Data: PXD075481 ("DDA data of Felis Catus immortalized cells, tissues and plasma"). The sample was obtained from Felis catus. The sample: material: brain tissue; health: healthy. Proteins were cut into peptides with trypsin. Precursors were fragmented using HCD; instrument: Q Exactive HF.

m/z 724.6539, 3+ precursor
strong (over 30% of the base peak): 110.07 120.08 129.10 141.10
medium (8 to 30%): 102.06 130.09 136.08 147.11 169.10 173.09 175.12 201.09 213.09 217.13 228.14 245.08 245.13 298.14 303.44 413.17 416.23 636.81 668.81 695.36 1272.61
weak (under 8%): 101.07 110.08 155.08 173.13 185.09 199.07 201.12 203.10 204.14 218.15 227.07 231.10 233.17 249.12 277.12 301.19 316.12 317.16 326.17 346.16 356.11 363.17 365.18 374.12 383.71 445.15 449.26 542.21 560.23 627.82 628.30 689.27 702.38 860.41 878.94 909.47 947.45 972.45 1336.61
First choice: FPAEDEFPDLSGHNNHM(+15.99)AK
ID confidence: 0.90
Other contenders: none in contention
Modifications: oxidation on M17
Molecular formula: C94H134N26O32S
Monoisotopic mass: 2170.9378 Da
Explained intensity: 56%
Bonds covered: 6 of 18
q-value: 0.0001
Protein: Creatine kinase B-type (CKB, A0ABI7XBY7)
Taxon: Felis catus
Precursor neutral mass: 2170.940 Da
Ions assigned:
- y1, 147.11
- y2, 218.15
- y12, 1336.61
- y12(2+), 668.81
- b2, 245.13
- b5, 560.23
- b6, 689.27
- y1-H2O, 129.10
- y1-NH3, 130.09
- y2-NH3, 201.12
- y3-CH4SO, 301.19
- y8-CH4SO, 860.41
- y9-CH4SO, 947.45
- y12-CH4SO, 1272.61
- y12-CH4SO(2+), 636.81
- a2, 217.13
- PAE internal, 298.14
- AED internal, 316.12
- PDL internal, 326.17
- EDE-H2O internal, 356.11
- EDE internal, 374.12
- PAED internal, 413.17
- PAEDE internal, 542.21
- immonium E, 102.06
- immonium H, 110.07
- immonium F, 120.08